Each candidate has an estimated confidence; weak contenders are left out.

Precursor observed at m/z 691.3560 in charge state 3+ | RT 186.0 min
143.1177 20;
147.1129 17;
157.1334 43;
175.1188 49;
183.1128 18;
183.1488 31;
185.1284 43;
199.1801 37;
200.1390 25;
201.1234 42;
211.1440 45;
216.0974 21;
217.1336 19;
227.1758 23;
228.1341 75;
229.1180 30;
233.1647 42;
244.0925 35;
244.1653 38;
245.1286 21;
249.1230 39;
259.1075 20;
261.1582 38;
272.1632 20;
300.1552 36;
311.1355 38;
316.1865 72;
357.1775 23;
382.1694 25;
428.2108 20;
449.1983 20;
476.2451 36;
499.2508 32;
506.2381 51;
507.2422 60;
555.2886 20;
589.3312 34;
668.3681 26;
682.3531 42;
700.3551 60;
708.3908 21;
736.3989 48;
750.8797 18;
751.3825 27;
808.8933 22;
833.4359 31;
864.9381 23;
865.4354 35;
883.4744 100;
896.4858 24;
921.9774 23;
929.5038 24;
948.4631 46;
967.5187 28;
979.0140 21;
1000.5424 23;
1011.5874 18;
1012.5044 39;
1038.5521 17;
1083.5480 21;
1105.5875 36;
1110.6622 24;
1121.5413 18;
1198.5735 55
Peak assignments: 948.4631: y9+, 261.1582: y2+, 244.0925: b2+, 499.2508: b5+, 833.4359: y8+, 896.4858: b9+, 357.1775: b3+, 216.0974: a2+, 428.2108: b4+, 147.1129: y1+
Ranking:
1) [Carbamidomethyl]-GEIAAINGLDLDGSDLSLNK: 0.35
2) GE[Carbamidomethyl]IAAINGLDLDGSDLSLNK: 0.05
3) anything else: 0.60
Too few site-determining ions to place the modification firmly.
Measured neutral mass: 2071.046 Da

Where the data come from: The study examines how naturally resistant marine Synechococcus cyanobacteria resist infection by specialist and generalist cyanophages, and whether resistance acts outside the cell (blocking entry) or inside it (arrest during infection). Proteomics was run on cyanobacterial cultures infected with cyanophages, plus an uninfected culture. Recorded for this sample: organism: Synechococcus; treatment: uninfected. Peptides were generated by digestion with trypsin. Acquired on Q Exactive with HCD.